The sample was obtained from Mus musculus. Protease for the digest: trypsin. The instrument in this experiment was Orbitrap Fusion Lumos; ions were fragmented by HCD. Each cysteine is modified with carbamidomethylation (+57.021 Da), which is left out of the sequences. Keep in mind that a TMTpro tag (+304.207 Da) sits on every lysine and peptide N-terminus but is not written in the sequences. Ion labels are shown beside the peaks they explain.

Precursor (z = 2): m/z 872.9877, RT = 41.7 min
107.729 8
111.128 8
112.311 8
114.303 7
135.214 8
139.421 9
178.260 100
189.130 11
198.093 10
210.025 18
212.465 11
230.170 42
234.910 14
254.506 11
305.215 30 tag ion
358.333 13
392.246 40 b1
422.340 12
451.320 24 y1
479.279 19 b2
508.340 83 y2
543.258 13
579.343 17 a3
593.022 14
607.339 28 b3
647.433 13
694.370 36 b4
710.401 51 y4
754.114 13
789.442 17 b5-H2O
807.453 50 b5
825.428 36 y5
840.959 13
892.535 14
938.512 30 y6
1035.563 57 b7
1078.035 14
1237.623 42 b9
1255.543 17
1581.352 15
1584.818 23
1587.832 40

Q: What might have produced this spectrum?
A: SSQSLLDSDGK, probability 0.99